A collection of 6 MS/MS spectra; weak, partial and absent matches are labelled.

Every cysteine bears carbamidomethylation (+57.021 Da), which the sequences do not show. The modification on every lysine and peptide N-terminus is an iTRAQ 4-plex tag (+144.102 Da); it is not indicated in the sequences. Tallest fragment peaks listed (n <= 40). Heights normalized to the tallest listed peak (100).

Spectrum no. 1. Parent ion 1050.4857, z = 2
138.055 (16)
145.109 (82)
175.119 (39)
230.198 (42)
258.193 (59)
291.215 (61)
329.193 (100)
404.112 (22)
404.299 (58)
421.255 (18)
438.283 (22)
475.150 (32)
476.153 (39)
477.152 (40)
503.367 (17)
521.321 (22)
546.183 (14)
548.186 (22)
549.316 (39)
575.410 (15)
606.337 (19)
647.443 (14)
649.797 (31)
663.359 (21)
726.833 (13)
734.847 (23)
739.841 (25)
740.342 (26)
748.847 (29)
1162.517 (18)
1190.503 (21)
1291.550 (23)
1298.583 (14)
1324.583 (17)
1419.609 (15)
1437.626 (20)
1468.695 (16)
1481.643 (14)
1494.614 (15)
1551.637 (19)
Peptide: LYQGGPGGGGSSGGPTIEEVD with a sodium ion in place of a proton (+21.982 Da); the site is not settled
Probability correct: 40%
Alternative assignments: anything else, 60%
Identified fragments: 145.109 is whole tag | 258.193 is b1 | 230.198 is a1 | 549.316 is b3 | 521.321 is a3 | 663.359 is b5 | 1437.626 is y16 | 606.337 is b4 | 1551.637 is y18 | 421.255 is b2 | 1419.609 is y16-H2O | 1494.614 is y17

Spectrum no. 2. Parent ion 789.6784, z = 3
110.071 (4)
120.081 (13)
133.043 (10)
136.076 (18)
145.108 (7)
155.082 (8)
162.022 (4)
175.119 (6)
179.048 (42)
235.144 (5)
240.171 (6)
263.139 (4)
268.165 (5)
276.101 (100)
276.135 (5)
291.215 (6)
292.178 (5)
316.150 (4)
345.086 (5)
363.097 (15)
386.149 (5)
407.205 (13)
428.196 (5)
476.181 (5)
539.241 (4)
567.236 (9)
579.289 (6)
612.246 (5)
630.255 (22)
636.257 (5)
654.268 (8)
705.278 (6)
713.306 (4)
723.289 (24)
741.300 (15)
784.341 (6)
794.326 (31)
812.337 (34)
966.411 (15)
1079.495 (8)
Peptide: FDCSSAPGICSDLYVFQPC
Probability correct: 99%
Identified fragments: 276.101 is y2 | 179.048 is y1 | 812.337 is b6 | 794.326 is b6-H2O | 723.289 is b5-H2O | 630.255 is PGICSD internal | 136.076 is imm Y | 741.300 is b5 | 966.411 is b8 | 363.097 is DCS internal | 120.081 is imm F | 407.205 is b2 | 133.043 is imm C(cam) | 567.236 is b3 | 654.268 is b4 | 1079.495 is b9 | 155.082 is PG internal | 145.108 is whole tag | 784.341 is a6 | 268.165 is PGI internal | 386.149 is y3-H2O | 345.086 is DCS-H2O internal | 428.196 is PGIC internal | 235.144 is YV-CO internal | 476.181 is ICSD internal | 276.135 is FQ internal | 636.257 is b4-H2O | 292.178 is b1 | 539.241 is a3 | 316.150 is SDL internal | 263.139 is YV internal | 713.306 is a5

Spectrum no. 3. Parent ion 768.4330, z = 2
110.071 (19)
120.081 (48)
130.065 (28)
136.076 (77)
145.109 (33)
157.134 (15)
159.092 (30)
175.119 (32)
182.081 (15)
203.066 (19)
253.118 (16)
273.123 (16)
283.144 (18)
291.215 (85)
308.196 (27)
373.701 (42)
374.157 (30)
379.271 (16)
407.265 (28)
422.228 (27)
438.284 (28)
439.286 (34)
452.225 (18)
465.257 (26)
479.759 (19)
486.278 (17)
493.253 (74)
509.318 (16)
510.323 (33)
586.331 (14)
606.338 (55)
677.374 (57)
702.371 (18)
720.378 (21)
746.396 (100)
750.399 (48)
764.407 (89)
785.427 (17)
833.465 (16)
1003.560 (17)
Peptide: ANYLASPPLVIAY
Probability correct: 99%
Identified fragments: 746.396 is b6-H2O | 764.407 is b6 | 136.076 is imm Y | 493.253 is b3 | 677.374 is b5 | 606.338 is b4 | 145.109 is whole tag | 407.265 is PPLV internal | 308.196 is PPL internal | 465.257 is a3 | 253.118 is y2 | 182.081 is y1

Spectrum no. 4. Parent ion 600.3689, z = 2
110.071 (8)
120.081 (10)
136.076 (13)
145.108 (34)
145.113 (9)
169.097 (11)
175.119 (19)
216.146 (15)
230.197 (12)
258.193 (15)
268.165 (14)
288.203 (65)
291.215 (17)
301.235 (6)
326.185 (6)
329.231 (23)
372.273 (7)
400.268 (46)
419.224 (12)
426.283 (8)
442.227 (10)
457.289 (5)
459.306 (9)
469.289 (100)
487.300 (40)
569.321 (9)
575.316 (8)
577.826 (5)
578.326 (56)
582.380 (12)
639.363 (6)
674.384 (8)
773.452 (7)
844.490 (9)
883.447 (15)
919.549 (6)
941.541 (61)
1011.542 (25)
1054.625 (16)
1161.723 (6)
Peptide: LPAVVTADLR as its M+1 isotope
Probability correct: 99%
Identified fragments: 288.203 is y2 | 941.541 is y9 | 145.108 is whole tag | 175.119 is y1 | 258.193 is b1 | 268.165 is PAV internal | 230.197 is a1 | 844.490 is y8 | 575.316 is y5 | 426.283 is b3 | 674.384 is y6 | 773.452 is y7

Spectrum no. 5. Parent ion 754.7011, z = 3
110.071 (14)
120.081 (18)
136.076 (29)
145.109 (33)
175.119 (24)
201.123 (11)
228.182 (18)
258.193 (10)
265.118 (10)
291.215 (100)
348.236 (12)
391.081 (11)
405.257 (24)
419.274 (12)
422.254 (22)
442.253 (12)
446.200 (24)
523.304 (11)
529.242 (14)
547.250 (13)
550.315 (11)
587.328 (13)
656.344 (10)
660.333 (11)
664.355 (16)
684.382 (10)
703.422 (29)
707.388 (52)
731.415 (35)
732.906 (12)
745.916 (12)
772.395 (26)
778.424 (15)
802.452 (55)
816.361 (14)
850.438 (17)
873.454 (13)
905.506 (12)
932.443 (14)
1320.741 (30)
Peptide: NPSTVEVFDLAQSNSEHSR as its M+1 isotope
Probability correct: 60%
Alternative assignments: ESEALPEKEGDELGEGER, 15%; anything else, 25%
The evidence is split between these peptides.
Identified fragments for the leading candidate: 145.109 is whole tag | 772.395 is b6 | 175.119 is y1 | 120.081 is imm F | 816.361 is y7 | 110.071 is imm H

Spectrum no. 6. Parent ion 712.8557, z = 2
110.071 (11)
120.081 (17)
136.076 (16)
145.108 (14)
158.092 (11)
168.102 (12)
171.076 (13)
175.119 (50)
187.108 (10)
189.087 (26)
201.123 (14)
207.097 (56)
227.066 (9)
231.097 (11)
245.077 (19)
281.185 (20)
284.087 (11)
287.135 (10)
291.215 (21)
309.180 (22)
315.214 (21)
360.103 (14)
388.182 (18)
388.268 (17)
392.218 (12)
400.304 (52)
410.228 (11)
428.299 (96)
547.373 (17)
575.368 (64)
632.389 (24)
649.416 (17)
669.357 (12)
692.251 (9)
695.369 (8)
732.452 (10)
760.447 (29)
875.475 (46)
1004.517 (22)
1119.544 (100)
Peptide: IGIFGQDEDVTS
Probability correct: 99%
Identified fragments: 1119.544 is b9 | 428.299 is b3 | 575.368 is b4 | 207.097 is y2 | 400.304 is a3 | 875.475 is b7 | 760.447 is b6 | 189.087 is y2-H2O | 632.389 is b5 | 1004.517 is b8 | 315.214 is b2 | 245.077 is DE internal | 547.373 is a4 | 120.081 is imm F | 145.108 is whole tag | 360.103 is DED internal | 201.123 is VT internal | 732.452 is a6 | 227.066 is DE-H2O internal

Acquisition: Material from Mus musculus was analysed. Recorded for this sample: material: sperm; itraq mix: Cmtm4 knockout and wild type. The digestion used trypsin. What were the spectra measured on? Q Exactive.